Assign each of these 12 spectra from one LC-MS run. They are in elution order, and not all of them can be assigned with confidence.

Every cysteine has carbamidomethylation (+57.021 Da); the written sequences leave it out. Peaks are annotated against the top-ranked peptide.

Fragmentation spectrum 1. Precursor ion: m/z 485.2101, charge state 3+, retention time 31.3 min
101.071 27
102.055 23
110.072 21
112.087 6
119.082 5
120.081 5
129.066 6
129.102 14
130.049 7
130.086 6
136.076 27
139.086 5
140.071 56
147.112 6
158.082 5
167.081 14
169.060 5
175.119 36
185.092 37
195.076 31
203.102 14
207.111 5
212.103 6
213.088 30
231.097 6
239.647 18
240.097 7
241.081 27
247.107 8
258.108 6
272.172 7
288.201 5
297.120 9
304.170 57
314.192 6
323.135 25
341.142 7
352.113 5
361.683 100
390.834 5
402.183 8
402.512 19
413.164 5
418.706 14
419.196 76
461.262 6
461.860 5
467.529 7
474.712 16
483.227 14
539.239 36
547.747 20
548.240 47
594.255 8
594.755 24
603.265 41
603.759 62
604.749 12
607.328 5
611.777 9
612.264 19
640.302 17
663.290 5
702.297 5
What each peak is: y1 175.12, y3++ 239.65, y4 607.33, y4++ 304.17, y5++ 361.68, y6++ 419.20, y8++ 548.24, y9++ 612.26, b2 231.10, y2-NH3 314.19, y3-NH3 461.26, y7-H2O++ 474.71, y8-H2O++ 539.24, y9-H2O++ 603.27, y9-NH3++ 603.76, b2-H2O 213.09, b3-H2O 341.14, a1 102.06, a2 203.10, QE-H2O internal 240.10, QE internal 258.11, immonium Q 101.07, immonium R-NH3 112.09, immonium F 120.08
Matches:
#1 ETQEEN[Deamidated]DEFRR [about even, 60%]
#2 ETQ[Deamidated]EENDEFRR [less likely, 25%]
Positional isomers that this scan does not fully resolve.

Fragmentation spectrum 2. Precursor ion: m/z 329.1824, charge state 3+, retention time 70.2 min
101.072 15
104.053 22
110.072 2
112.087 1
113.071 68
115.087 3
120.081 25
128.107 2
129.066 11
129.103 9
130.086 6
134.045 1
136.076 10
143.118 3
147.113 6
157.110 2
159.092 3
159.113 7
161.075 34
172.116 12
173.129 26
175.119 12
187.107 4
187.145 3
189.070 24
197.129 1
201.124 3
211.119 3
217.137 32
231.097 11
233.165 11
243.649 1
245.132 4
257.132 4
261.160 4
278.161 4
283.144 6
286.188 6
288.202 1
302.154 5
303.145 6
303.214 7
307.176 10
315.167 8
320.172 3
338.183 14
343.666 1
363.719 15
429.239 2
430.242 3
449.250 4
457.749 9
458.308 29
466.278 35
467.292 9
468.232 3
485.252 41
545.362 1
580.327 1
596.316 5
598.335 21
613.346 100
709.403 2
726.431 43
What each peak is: y1 147.11, y2 303.21, y3 466.28, y4 613.35, y4++ 307.18, y5 726.43, y5++ 363.72, y6++ 429.24, y7++ 457.75, b2 129.07, y1-H2O 129.10, y1-NH3 130.09, y2-NH3 286.19, y3-NH3 449.25, y4-NH3 596.32, y5-NH3 709.40, a2 101.07, GM-CO internal 161.08, GM internal 189.07, MI-CO internal 217.14, IF-CO internal 233.17, MI internal 245.13, IF internal 261.16, GMI internal 302.15, YR internal 320.17, IFYR internal 580.33, immonium M 104.05, immonium R-NH3 112.09, immonium F 120.08, immonium Y 136.08
Matches:
#1 AGMIFYRK [almost certain, 99%]

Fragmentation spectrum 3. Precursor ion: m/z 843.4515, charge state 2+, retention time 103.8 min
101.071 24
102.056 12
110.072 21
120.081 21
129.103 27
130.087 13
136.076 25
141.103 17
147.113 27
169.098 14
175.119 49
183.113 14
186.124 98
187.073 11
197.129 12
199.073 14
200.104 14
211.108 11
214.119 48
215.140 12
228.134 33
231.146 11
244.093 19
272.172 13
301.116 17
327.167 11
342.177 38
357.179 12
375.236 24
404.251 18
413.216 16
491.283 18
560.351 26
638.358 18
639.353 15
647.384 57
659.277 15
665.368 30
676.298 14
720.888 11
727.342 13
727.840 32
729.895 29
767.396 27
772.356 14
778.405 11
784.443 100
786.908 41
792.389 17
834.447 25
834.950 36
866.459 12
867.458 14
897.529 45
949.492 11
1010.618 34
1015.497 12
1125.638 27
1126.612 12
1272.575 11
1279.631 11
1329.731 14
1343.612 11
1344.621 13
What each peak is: y1 175.12, y3 375.24, y5 560.35, y6 647.38, y7 784.44, y8 897.53, y9 1010.62, y10 1125.64, y12 1329.73, y12++ 665.37, y13++ 729.90, y14++ 786.91, b2 228.13, b3 357.18, b6 676.30, y13-H2O++ 720.89, y14-NH3++ 778.41, b2-NH3 211.11, b7-NH3 772.36, parent-H2O++ 834.45, GK internal 186.12, EG internal 187.07, NE internal 244.09, NEG internal 301.12, immonium E 102.06, immonium H 110.07, immonium F 120.08, parent-H2O++ isotope 834.95
Matches:
#1 INEGFDLLHSGKSIR [almost certain, 99%]

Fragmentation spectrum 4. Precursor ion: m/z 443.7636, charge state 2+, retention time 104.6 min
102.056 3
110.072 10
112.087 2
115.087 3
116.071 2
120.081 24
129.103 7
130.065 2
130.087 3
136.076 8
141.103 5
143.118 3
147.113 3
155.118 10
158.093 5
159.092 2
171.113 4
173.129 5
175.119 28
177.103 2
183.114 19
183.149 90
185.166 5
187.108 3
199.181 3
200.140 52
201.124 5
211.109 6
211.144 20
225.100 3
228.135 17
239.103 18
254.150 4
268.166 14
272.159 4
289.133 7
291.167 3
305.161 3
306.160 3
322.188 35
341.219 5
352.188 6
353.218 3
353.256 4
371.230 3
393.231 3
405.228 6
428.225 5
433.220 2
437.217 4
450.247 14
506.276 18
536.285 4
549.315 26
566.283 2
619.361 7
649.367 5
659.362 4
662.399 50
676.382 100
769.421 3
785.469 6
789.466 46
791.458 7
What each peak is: y1 175.12, y2 306.16, y3 405.23, y4 506.28, y5 619.36, y6 676.38, y7 789.47, b2 211.14, b3 268.17, y1-NH3 158.09, y2-NH3 289.13, y6-NH3 659.36, a2 183.15, LG-CO internal 143.12, LG internal 171.11, TV-CO internal 173.13, TV-H2O internal 183.11, TV internal 201.12, GLT-H2O internal 254.15, GLT internal 272.16, GLTV internal 371.23, immonium R-NH3 112.09
Matches:
#1 PLGLTVMR [almost certain, 99%]

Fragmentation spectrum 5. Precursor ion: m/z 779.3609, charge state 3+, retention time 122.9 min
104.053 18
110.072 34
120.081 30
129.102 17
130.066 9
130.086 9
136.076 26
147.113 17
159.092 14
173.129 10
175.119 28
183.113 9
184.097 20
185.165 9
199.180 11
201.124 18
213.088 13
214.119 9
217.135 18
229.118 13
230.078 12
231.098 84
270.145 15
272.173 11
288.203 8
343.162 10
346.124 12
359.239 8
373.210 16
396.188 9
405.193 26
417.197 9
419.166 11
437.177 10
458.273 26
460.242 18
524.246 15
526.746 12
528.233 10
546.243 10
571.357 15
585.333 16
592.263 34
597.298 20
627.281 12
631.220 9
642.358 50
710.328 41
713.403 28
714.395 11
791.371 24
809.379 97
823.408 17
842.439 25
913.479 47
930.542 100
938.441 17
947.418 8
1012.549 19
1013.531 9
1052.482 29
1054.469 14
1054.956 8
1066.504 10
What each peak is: y1 147.11, y3 373.21, y4 460.24, y5 597.30, y7 809.38, y7++ 405.19, y10 1066.50, b5 524.25, b6 710.33, b7 823.41, b8 938.44, b9 1052.48, b9++ 526.75, b10++ 592.26, y1-H2O 129.10, y1-NH3 130.09, y2-NH3++ 130.07, y7-H2O 791.37, y7-H2O++ 396.19, IDN internal 343.16, PN[Deamidated]HS internal 437.18, immonium M 104.05, immonium H 110.07, immonium W 159.09
Matches:
#1 HGTDLWIDNMSSAVPN[Deamidated]HSPEK [almost certain, 99%]

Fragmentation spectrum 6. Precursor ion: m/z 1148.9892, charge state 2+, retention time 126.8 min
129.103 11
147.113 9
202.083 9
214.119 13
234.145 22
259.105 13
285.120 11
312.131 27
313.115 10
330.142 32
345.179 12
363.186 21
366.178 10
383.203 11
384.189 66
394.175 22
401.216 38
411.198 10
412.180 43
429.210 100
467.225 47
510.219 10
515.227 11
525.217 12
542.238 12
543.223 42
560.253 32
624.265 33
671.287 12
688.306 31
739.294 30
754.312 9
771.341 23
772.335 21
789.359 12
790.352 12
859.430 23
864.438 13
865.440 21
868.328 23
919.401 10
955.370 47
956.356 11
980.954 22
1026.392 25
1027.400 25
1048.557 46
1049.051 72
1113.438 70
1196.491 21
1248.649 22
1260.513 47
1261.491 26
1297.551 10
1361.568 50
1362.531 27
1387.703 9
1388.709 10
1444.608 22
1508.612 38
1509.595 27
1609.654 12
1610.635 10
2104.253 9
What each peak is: y1 147.11, y2 234.15, y3 363.19, y4 510.22, y5 624.27, y6 739.29, y7 868.33, y8 955.37, y9 1026.39, y10 1113.44, y11 1260.51, y12 1361.57, y13 1508.61, y14 1609.65, b4 330.14, b5 429.21, b6 560.25, b7 688.31, b8 789.36, y1-H2O 129.10, y3-H2O 345.18, y12-CH4SO 1297.55, b4-H2O 312.13, b4-NH3 313.12, b5-H2O 411.20, b5-NH3 412.18, b6-H2O 542.24, b6-NH3 543.22, b7-NH3 671.29, b8-H2O 771.34, b8-NH3 772.34, b9-NH3 919.40, a5 401.22, SN internal 202.08, NV internal 214.12, GSN internal 259.11, y9 isotope 1027.40
Matches:
#1 AGSNVMQTFTFSASEDNM[Oxidation]ESK [almost certain, 99%]

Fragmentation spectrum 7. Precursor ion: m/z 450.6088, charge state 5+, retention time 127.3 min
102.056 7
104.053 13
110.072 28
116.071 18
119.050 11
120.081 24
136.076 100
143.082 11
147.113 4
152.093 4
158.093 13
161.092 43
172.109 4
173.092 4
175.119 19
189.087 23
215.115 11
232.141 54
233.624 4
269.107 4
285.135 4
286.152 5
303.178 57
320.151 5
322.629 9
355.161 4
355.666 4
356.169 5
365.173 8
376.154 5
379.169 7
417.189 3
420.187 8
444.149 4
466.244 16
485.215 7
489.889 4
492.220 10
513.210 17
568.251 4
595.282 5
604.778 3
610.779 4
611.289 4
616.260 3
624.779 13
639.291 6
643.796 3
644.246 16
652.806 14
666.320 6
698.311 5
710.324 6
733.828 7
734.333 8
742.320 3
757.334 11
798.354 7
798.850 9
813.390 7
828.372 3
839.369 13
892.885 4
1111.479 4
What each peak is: y1 175.12, y2 232.14, y3 303.18, y3++ 152.09, y4 466.24, y4++ 233.62, y5 595.28, y6 666.32, y7 813.39, y12++ 652.81, b2 189.09, y1-NH3 158.09, y2-NH3 215.12, y3-NH3 286.15, y12-H2O++ 643.80, a2 161.09, HM internal 269.11, HF internal 285.14, PGAE internal 355.16, PYD internal 376.15, AEHF internal 485.22, PGAEH internal 492.22, PYDH internal 513.21, PGAEHF internal 639.29, PYDHM internal 644.25, PYDHML internal 757.33, immonium E 102.06, immonium M 104.05, immonium H 110.07, immonium F 120.08, immonium Y 136.08
Matches:
#1 TSPYDHMLPGAEHFAEYAGR [highly likely, 90%]

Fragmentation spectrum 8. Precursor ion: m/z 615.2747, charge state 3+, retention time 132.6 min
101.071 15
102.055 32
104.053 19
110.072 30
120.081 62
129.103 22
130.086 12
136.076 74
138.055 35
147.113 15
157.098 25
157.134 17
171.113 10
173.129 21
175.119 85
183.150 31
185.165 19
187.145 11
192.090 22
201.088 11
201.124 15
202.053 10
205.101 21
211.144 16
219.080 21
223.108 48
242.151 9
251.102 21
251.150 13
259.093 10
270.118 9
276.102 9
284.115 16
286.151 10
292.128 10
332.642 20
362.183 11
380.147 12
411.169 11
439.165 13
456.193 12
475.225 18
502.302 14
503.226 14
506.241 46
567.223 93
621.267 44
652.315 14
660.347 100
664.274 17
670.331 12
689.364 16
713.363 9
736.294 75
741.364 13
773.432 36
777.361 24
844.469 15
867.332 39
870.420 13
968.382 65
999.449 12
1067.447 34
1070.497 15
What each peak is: y1 175.12, y4 506.24, y5 621.27, y6 736.29, y7 867.33, y8 968.38, y9 1067.45, b2 219.08, b3 276.10, b4 439.17, b5 567.22, b6 664.27, b7 777.36, y2-H2O 286.15, b5-CH4SO 503.23, b7-CH4SO 713.36, a4 411.17, VT-CO internal 173.13, PL-CO internal 183.15, VT internal 201.12, PL internal 211.14, YQ internal 292.13, immonium Q 101.07, immonium E 102.06, immonium M 104.05, immonium Y 136.08
Matches:
#1 AM[Oxidation]GYQPLVTMDDAMER [almost certain, 99%]

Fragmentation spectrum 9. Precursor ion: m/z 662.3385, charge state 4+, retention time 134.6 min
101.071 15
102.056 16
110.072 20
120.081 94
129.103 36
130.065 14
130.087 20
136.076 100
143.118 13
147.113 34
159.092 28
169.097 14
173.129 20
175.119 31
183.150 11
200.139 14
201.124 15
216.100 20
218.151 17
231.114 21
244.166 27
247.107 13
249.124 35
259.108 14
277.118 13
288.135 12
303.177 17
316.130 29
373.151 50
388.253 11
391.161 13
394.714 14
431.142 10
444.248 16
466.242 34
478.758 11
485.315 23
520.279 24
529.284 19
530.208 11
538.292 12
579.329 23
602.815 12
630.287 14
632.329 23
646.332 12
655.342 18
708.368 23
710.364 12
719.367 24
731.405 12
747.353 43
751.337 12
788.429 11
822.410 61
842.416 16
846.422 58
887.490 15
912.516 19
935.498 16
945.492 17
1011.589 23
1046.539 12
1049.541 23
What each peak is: y1 147.11, y2 218.15, y4 388.25, y7 747.35, y8 846.42, y9 945.49, y10 1046.54, b5 632.33, b6 731.41, b7 788.43, b7++ 394.71, b8 887.49, b8++ 444.25, b10++ 538.29, b12++ 655.34, b13++ 719.37, y1-H2O 129.10, y1-NH3 130.09, y2-H2O 200.14, y2-NH3 201.12, b9-H2O++ 478.76, b10-H2O++ 529.28, b11-H2O++ 602.82, b12-H2O++ 646.33, b13-H2O++ 710.36, b15-H2O++ 842.42, a2 183.15, SQ internal 216.10, TF-H2O internal 231.11, TF internal 249.12, DEN[Deamidated]A internal 431.14, immonium Q 101.07, immonium E 102.06, immonium H 110.07, immonium F 120.08, immonium Y 136.08
Matches:
#1 PIHHFVGVSTFSQYTVVDEN[Deamidated]AVAK [almost certain, 99%]

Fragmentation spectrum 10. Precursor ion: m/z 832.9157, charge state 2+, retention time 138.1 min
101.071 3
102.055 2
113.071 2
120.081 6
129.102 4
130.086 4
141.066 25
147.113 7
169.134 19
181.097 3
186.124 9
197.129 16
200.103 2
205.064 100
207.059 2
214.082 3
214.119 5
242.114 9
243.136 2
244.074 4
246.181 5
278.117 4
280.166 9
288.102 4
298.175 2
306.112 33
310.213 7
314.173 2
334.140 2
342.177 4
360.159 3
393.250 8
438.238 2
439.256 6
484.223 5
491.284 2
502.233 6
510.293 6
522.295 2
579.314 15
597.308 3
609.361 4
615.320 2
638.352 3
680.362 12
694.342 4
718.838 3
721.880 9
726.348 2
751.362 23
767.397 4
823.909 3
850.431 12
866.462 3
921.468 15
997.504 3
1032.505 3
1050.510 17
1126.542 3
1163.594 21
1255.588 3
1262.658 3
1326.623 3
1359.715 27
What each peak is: y1 147.11, y2 246.18, y3 393.25, y4 522.30, y5 579.31, y6 694.34, y7 751.36, y8 850.43, y9 921.47, y10 1050.51, y11 1163.59, y12 1262.66, y13 1359.72, y13++ 680.36, b2 205.06, b3 306.11, b5 502.23, b6 615.32, y1-H2O 129.10, y1-NH3 130.09, y10-H2O 1032.51, y14-H2O++ 721.88, b2-CH4SO 141.07, b3-CH4SO 242.11, b3-H2O 288.10, b5-CH4SO 438.24, b5-H2O 484.22, b6-H2O 597.31, b7-H2O 726.35, a3 278.12, parent-H2O++ 823.91, PV-CO internal 169.13, PV internal 197.13, LE internal 243.14, TPV-H2O internal 280.17, TPV internal 298.18, PVL internal 310.21, LEA internal 314.17, GEF internal 334.14, PVLE internal 439.26, PVLEA internal 510.29, PVLEAV internal 609.36, immonium E 102.06, immonium F 120.08
Matches:
#1 M[Oxidation]GTPVLEAVGDGEFVK [almost certain, 99%]

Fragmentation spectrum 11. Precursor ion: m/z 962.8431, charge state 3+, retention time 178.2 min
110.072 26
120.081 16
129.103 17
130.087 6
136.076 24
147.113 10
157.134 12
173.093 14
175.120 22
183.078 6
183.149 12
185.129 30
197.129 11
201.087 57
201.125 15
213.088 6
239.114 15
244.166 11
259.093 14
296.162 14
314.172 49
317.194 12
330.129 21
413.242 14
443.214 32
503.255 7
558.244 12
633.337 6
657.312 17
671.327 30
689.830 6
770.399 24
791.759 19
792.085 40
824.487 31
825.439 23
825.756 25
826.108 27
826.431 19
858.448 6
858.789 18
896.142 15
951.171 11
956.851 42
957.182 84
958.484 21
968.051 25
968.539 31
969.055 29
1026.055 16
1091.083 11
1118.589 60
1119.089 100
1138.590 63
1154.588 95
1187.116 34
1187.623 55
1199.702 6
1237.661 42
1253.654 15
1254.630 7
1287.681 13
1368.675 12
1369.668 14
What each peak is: y1 175.12, y15++ 824.49, y18++ 968.05, y21++ 1118.59, y22++ 1187.12, y23++ 1237.66, b2 201.09, b3 314.17, b4 413.24, b2-H2O 183.08, b3-H2O 296.16, b6-H2O 633.34, a2 173.09, parent-H2O+++ 956.85, parent-NH3+++ 957.18, immonium H 110.07, immonium F 120.08, y21++ isotope 1119.09, y22++ isotope 1187.62
Matches:
#1 EALVTHGEDTADRPPVPITQILGFGPR [highly likely, 90%]

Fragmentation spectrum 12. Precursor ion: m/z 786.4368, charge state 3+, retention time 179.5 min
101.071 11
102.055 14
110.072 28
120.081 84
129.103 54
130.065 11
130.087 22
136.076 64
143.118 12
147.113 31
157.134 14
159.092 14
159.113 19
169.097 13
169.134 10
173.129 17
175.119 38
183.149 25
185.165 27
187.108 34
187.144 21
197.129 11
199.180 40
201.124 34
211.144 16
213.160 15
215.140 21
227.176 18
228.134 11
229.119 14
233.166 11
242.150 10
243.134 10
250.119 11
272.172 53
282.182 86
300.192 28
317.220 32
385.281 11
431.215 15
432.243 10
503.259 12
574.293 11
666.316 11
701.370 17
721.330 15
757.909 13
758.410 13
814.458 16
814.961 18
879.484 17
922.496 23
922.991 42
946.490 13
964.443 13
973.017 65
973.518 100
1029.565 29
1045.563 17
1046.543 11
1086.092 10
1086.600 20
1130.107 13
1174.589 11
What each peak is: y1 147.11, y3 317.22, y3++ 159.11, y4 432.24, y8 946.49, y9 1045.56, y10 1174.59, y12++ 701.37, y13++ 757.91, y14++ 814.46, y16++ 922.50, y17++ 973.02, y18++ 1029.57, y19++ 1086.09, b2 187.11, b3 300.19, y1-H2O 129.10, y1-NH3 130.09, b2-H2O 169.10, b3-H2O 282.18, ITSE internal 431.22, immonium Q 101.07, immonium E 102.06, y13++ isotope 758.41, y14++ isotope 814.96, y16++ isotope 922.99, y17++ isotope 973.52, y19++ isotope 1086.60
Matches:
#1 VSLITSELIVQEVETQRN[Deamidated]GIK [almost certain, 98%]

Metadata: The biological source of the sample is Homo sapiens. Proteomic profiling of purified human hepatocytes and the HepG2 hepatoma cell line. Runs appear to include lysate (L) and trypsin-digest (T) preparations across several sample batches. Recorded for this sample: method: Q Exactive, LC-MS/MS. Protein digestion was performed with trypsin. Fragmentation technique: HCD.